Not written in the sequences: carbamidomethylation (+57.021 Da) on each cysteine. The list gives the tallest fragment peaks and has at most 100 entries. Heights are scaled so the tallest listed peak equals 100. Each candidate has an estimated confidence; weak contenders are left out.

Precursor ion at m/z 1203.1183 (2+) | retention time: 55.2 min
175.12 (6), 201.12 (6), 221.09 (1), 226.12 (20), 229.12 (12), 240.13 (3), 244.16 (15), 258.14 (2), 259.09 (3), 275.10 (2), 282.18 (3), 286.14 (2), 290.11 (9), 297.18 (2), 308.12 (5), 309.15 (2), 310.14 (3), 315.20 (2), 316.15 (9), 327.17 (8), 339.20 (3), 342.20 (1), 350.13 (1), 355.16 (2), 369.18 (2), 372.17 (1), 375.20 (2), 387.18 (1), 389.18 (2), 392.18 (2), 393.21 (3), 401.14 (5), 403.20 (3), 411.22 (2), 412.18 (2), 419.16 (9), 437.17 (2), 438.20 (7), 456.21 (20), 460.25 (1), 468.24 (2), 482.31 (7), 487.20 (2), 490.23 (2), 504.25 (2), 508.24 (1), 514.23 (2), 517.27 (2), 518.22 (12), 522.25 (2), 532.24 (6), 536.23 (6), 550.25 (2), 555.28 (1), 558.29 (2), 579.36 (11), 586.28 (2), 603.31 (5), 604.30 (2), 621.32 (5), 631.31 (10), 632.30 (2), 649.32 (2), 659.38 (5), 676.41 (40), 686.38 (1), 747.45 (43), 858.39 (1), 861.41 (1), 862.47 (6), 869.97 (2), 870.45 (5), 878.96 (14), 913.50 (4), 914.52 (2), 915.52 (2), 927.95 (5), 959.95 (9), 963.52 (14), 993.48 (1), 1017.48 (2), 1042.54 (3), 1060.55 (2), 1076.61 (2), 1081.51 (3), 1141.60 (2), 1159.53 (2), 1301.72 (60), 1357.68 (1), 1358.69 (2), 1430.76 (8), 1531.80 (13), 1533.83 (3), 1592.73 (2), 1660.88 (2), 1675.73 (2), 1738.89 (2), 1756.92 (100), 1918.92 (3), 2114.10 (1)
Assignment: VEYGSIPQTEPQITDAPPPPLR, probability 99%
Elemental formula: C108H169N27O35
Theoretical neutral mass: 2404.2274 Da
Mass error: -2.2 ppm
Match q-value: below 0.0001
Protein match: Aquaporin (PtAQP1, A0A348AE47)
Position in protein: 2-23
Peaks accounted for: 175.12: y1, 482.31: y4, 579.36: y5, 676.41: y6, 747.45: y7, 862.47: y8, 963.52: y9, 1076.61: y10, 1301.72: y12, 1430.76: y13, 1531.80: y14, 1756.92: y16, 878.96: y16++, 229.12: b2, 392.18: b3, 536.23: b5, 649.32: b6, 659.38: y6-NH3, 870.45: y16-NH3++, 518.22: b5-H2O, 631.31: b6-H2O, 201.12: a2, 508.24: a5, 621.32: a6, 221.09: internal YG, 226.12: internal PQ, 240.13: internal GSI-H2O, 258.14: internal GSI, 290.11: internal YGS-H2O, 308.12: internal YGS, 309.15: internal PQT-H2O, 327.17: internal PQT, 339.20: internal IPQ, 350.13: internal EYG, 355.16: internal EPQ, 437.17: internal EYGS, 456.21: internal PQTE, 555.28: internal PQITD

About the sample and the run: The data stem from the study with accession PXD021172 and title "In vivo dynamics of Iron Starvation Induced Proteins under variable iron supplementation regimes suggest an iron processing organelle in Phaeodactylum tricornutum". Sample organism: Phaeodactylum tricornutum. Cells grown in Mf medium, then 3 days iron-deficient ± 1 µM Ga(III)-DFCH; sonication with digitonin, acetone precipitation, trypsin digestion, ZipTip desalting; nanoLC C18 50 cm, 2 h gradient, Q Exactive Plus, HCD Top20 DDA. Conditions of this sample: material: cells. The proteins underwent trypsin digestion. The instrument used was Q Exactive Plus.